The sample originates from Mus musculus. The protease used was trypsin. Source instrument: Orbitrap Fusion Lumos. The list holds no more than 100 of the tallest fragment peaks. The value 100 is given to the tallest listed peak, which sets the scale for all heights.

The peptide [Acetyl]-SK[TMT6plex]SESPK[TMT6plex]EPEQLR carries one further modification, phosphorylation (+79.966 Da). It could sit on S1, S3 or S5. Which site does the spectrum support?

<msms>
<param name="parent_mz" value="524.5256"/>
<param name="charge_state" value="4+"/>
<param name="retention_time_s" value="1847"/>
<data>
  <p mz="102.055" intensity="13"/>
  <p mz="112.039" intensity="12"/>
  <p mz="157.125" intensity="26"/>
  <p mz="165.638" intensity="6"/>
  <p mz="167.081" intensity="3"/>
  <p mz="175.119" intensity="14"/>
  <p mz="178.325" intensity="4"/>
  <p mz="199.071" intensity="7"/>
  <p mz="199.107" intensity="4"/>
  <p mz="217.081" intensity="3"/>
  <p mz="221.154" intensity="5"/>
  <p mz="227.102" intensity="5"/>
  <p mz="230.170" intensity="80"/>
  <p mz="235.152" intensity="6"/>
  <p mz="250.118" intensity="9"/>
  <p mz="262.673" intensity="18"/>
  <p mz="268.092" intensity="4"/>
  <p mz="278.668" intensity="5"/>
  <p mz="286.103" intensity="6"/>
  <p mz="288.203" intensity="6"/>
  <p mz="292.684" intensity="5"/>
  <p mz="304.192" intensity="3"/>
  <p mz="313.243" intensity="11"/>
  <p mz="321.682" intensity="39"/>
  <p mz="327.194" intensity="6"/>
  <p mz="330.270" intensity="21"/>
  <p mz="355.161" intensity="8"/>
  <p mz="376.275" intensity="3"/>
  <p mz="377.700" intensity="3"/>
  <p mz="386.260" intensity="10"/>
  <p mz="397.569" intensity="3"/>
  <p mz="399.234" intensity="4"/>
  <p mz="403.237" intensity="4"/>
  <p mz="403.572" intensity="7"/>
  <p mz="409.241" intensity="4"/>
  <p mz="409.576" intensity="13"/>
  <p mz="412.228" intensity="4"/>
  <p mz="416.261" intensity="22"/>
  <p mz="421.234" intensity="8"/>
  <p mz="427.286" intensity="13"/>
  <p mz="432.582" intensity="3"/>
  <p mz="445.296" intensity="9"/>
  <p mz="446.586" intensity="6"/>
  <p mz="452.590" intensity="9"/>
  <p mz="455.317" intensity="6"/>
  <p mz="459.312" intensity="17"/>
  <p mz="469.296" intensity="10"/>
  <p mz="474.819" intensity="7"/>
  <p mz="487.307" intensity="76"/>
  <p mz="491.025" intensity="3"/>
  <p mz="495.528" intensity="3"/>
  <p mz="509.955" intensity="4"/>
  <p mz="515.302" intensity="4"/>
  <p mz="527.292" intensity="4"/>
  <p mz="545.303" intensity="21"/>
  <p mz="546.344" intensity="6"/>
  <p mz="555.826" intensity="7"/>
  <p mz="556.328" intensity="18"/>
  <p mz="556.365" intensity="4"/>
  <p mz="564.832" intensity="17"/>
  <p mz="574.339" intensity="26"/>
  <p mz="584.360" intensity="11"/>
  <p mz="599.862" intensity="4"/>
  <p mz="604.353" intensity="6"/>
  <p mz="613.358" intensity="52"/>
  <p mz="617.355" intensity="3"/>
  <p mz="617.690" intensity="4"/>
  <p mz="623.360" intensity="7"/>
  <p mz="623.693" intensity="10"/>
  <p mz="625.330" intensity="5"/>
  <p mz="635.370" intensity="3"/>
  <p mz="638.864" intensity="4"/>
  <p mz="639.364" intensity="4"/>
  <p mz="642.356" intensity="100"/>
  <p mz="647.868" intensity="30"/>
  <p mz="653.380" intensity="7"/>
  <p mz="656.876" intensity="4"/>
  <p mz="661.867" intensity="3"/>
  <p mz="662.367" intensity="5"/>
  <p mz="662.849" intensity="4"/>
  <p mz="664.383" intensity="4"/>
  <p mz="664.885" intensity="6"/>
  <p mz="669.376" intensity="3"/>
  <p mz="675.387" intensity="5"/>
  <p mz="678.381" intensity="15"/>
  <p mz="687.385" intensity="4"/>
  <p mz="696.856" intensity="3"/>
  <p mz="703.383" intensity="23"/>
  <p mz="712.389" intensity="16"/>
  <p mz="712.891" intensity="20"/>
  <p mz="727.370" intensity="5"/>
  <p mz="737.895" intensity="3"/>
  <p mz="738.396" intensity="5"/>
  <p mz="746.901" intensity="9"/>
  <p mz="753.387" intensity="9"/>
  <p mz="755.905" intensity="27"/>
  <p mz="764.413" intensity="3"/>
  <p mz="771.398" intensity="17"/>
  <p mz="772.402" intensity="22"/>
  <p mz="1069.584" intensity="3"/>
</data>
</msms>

Evidence: b3 at 574.339, y9^2 at 696.856 and b4 at 703.383. Fits S5. Does not fit S3. b2 at 487.307, b3 at 574.339 and b4 at 703.383 can be matched with the modification on S5, but not with it on S1. The answer is S5, corresponding to [Acetyl]-SK[TMT6plex]SES[Phospho]PK[TMT6plex]EPEQLR.

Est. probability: 99%
Marked peaks:
m/z 175.119: y1 +R
m/z 288.203: y2 +L
m/z 416.261: y3 +Q
m/z 545.303: y4 +E
m/z 642.356: y5 +P
m/z 321.682: y5^2
m/z 771.398: y6 +E
m/z 564.832: y7^2 +K[TMT6plex]
m/z 613.358: y8^2 +P
m/z 409.241: y8^3
m/z 696.856: y9^2 +S[Phospho]
m/z 487.307: b2 +[Acetyl]-SK[TMT6plex]
m/z 574.339: b3 +S
m/z 703.383: b4 +E
m/z 662.849: b7^2 +S[Phospho]PK[TMT6plex]
m/z 727.370: b8^2 +E
m/z 399.234: y3-NH3
m/z 527.292: y4-H2O
m/z 625.330: y5-NH3
m/z 753.387: y6-H2O
m/z 555.826: y7-H2O^2
m/z 604.353: y8-H2O^2
m/z 647.868: y9-H3PO4^2
m/z 712.389: y10-H3PO4^2
m/z 755.905: y11-H3PO4^2
m/z 469.296: b2-H2O
m/z 235.152: b2-H2O^2
m/z 556.328: b3-H2O
m/z 278.668: b3-H2O^2
m/z 772.402: b5-H3PO4
m/z 678.381: b8-H3PO4^2
m/z 102.055: a1
m/z 459.312: a2
m/z 546.344: a3
m/z 675.387: a4
m/z 199.071: int SE-H2O
m/z 199.107: int EP-CO
m/z 217.081: int SE
m/z 227.102: int EP
m/z 355.161: int PEQ
m/z 427.286: int K[TMT6plex]S-H2O
m/z 445.296: int K[TMT6plex]S
m/z 455.317: int PK[TMT6plex]
m/z 584.360: int PK[TMT6plex]E
m/z 230.170: whole tag
m/z 712.891: y10-H3PO4^2 13C